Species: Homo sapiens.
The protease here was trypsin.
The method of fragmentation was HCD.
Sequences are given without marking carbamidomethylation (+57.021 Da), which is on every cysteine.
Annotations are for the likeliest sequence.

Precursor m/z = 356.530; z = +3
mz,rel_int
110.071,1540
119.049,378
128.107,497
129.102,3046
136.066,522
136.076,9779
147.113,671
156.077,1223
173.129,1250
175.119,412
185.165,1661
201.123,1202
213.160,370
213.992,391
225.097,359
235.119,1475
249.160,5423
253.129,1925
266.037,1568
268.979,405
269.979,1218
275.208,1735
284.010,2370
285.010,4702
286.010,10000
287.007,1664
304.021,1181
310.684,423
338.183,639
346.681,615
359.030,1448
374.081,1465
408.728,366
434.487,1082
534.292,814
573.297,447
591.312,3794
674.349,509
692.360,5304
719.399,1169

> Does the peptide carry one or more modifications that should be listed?
Modifications to report: none.

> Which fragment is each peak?
y1-H2O = 129.102 | imm(Y) = 136.076 | y1 = 147.113 | a2 = 249.160 | y2 = 275.208 | y7 2+ = 346.681 | b5 = 534.292 | y6-H2O = 573.297 | y6 = 591.312 | y7-H2O = 674.349 | y7 = 692.360

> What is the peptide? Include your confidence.
YIVTGSGDKK
Probability correct: 0.99
Other possibilities: none found

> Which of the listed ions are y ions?
y1, y2, y6 and y7.

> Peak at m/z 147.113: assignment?
The peak at m/z 147.113 is assigned to y1, which represents the last residue (K), charge 1+.